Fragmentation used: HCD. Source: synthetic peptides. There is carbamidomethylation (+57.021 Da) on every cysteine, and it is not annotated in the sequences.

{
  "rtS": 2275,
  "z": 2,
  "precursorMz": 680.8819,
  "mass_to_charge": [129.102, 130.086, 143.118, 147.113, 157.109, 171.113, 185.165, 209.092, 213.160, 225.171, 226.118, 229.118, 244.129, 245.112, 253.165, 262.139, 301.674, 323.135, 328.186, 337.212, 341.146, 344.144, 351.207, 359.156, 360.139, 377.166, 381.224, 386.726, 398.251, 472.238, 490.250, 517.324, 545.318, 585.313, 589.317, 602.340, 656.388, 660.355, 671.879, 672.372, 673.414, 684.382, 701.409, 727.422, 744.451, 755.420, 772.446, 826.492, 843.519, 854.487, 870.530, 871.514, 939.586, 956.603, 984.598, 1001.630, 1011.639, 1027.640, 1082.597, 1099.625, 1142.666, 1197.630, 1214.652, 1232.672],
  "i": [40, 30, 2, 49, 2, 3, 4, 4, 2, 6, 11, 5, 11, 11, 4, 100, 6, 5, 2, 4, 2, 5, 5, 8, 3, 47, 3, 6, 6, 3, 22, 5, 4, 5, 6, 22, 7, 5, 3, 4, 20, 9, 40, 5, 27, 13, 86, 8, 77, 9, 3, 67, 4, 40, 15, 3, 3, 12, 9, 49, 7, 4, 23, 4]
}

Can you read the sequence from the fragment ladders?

From precursor m/z 680.8819 and charge 2+, the neutral mass comes to 1359.749 Da.

y ions, from the C-terminus, starting at water plus a proton (19.018):
y1 147.113: +128.095 = K
y2 262.139: +115.026 = D
y3 377.166: +115.027 = D
y4 490.250: +113.084 = L/I
y5 589.317: +99.067 = V
y6 660.355: +71.038 = A
MH+ minus the last y ion: 700.40 = unidentified residues

b ions: N-terminus first, starting mass one proton (1.007):
b? 398.251: +397.244 = unidentified residues
b? 545.318: +147.067 = F
b? 602.340: +57.022 = G
b? 701.409: +99.069 = V
b? 772.446: +71.037 = A
b? 871.514: +99.068 = V
b? 984.598: +113.084 = L/I
b? 1099.625: +115.027 = D
b? 1214.652: +115.027 = D
Going from the last b ion to the whole peptide (MH+ minus water): 128.09 = K

Reading, N- to C-terminus: {397.244}FGVAVLDDK (unresolved stretches are given as masses). L stands for leucine or isoleucine, which have the same mass.

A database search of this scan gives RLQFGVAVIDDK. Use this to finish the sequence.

397.244 Da is RLQ, whose residues add up to 397.244.
Whole peptide: calculated 1359.751 Da, measured 1359.749.

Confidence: 0.99
Ions assigned:
y2 262.139
b7 772.446
a8 843.519
b8 871.514
b10 1099.625
y1 147.113
y3 377.166
y1-H2O 129.102
b6 701.409
a9 956.603
y1-NH3 130.086
a7 744.451
b11 1214.652
y4 490.250
b5 602.340
a6 673.414
b9 984.598
b7-NH3 755.420
y2-H2O 244.129
y2-NH3 245.112
b8-NH3 854.487
b6-NH3 684.382
b10-NH3 1082.597
y3-H2O 359.156
b7++ 386.726
y5 589.317
b3 398.251
b5-NH3 585.313
int(IDD) 344.144
b6++ 351.207
a4 517.324
y6 660.355
int(ID) 229.118
precursor-NH3++ 672.372
b4 545.318
b2-NH3 253.165
b11-NH3 1197.630
int(VI-CO) 185.165
y4-H2O 472.238
int(VA) 171.113
y3-NH3 360.139
precursor-H2O++ 671.879
b3-NH3 381.224
int(VA-CO) 143.118
int(VI) 213.160
int(VID) 328.186